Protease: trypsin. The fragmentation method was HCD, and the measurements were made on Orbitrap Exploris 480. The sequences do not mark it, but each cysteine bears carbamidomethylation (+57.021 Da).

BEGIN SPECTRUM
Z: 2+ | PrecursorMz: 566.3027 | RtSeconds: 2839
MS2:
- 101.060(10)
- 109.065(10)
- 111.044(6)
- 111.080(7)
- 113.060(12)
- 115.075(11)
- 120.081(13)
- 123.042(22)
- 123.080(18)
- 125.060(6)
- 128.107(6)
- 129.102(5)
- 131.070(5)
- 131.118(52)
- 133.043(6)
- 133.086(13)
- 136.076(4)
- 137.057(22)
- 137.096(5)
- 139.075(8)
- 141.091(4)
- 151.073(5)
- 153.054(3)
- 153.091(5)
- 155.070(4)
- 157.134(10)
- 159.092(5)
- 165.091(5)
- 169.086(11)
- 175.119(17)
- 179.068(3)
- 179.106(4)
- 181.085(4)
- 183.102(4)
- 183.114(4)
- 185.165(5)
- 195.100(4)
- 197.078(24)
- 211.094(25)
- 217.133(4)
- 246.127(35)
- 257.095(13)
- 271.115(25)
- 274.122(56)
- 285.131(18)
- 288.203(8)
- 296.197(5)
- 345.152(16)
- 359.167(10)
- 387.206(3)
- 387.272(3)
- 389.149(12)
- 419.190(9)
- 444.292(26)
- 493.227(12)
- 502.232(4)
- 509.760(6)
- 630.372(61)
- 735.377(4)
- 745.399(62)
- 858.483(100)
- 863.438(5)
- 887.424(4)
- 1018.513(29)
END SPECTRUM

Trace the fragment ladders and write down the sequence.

The precursor at m/z 566.3027 with charge 2+ has a neutral mass of 1130.591 Da.

The y series goes from the C-terminus, and its starting value is water plus a proton (19.018):
y1 175.119: +156.101 = R
y2 288.203: +113.084 = L/I
y3 387.272: +99.069 = V
y4 444.292: +57.020 = G
y5 630.372: +186.080 = W
y6 745.399: +115.027 = D
y7 858.483: +113.084 = L/I
y8 1018.513: +160.030 = C(+57.02)
From the last y ion up to MH+: 113.09 = L/I

b ions: N-terminus first, starting mass one proton (1.007):
b2 274.122: +273.115 = a gap that could be C(+57.02) + L/I, or S + W
b3 387.206: +113.084 = L/I
b4 502.232: +115.026 = D

The peptide comes out as LCLDWGVLR, calculated mass 1130.591 Da. The ladders do not distinguish L from I.

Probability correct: 99%
Fragment assignments: y1 at 175.119, y2 at 288.203, y3 at 387.272, y4 at 444.292, y5 at 630.372, y6 at 745.399, y7 at 858.483, y8 at 1018.513, y8^2 at 509.760, b2 at 274.122, b3 at 387.206, b4 at 502.232, a2 at 246.127, internal-CLD at 389.149, immonium C(cam) at 133.043, immonium W at 159.092